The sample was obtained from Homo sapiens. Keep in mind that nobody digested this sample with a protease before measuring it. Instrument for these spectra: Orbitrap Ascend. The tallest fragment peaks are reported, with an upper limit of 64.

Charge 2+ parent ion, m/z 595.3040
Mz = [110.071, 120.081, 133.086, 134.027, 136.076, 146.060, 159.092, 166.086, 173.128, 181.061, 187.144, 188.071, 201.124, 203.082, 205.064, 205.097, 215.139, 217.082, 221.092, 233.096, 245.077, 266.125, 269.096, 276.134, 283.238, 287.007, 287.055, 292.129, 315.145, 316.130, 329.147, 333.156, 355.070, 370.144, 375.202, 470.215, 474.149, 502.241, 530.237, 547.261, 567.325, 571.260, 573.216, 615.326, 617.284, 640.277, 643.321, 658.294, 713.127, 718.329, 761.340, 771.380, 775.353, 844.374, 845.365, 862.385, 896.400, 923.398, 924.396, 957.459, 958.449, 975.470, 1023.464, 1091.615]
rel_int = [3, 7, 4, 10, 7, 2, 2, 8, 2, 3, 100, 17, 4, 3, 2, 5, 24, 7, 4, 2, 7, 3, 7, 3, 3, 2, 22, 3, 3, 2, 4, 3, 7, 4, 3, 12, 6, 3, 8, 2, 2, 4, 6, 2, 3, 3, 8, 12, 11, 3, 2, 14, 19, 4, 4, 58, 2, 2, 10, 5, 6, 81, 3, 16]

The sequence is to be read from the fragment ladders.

A neutral mass of 1188.593 Da follows from the precursor at m/z 595.3040 with charge 2+.

Beginning at water plus a proton (19.018), read the y ions from the C-terminus:
y1 205.097: +186.079 = W
y2 333.156: +128.059 = Q
y3 470.215: +137.059 = H
y4 617.284: +147.069 = F
y5 718.329: +101.045 = T
y6 775.353: +57.024 = G
y7 862.385: +87.032 = S
y8 975.470: +113.085 = L/I
What is left from the last y ion to MH+: 214.13 = tentatively L/I + T, order unknown

Sequence with mass gaps: [214.13 Da]LSGTFHQW. Any L could be I.

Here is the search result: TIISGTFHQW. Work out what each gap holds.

Gap 214.13 -> TI (214.132)
Total: 1188.593 Da calculated, 1188.593 Da from the precursor.

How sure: 0.99
Assignments: y(1) at 205.097, y(2) at 333.156, y(3) at 470.215, y(4) at 617.284, y(5) at 718.329, y(6) at 775.353, y(7) at 862.385, y(8) at 975.470, b(2) at 215.139, y(2)-H2O at 315.145, y(2)-NH3 at 316.130, y(7)-H2O at 844.374, y(7)-NH3 at 845.365, y(8)-H2O at 957.459, y(8)-NH3 at 958.449, a(2) at 187.144, internal-IS-CO at 173.128, internal-IS at 201.124, internal-HQ at 266.125, imm. H at 110.071, imm. F at 120.081, imm. W at 159.092